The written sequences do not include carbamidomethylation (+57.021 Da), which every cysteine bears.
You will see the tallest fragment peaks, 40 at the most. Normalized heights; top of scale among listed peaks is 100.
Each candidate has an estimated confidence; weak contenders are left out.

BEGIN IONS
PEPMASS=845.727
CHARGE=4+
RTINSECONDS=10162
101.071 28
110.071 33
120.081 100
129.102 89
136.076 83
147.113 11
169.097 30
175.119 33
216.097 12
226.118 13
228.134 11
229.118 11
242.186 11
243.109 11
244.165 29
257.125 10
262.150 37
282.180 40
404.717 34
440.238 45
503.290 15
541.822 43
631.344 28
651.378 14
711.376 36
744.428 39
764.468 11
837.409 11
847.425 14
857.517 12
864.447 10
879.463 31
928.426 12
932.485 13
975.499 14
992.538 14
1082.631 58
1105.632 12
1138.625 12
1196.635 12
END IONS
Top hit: QVIQQNPALLPALLQQLGQENPQLLQQISR at M+1
Reliability: 0.75
Alternative assignments: QVIQQNPALLPALLQQLGQEN[Deamidated]PQLLQQISR [0.05]
Fragment annotation for the first candidate:
101.071 a1
175.119 y1
228.134 b2
262.150 y2
282.180 int PAL
503.290 y4
541.822 y9^2
631.344 y5
651.378 int PALLQQ
711.376 b6
744.428 y6
857.517 y7
879.463 b8
992.538 b9
1082.631 y9
1105.632 b10

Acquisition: The sample originates from Homo sapiens. The sample: strain: primary erythroid progenitor (CFU-E) cells; material: whole cell lysate; clinical group: healthy donor; treatment: unstimulated, growth factor deprived; method: label-free LC-MS/MS, Q Exactive. The sample was digested using trypsin. Fragmentation used: HCD.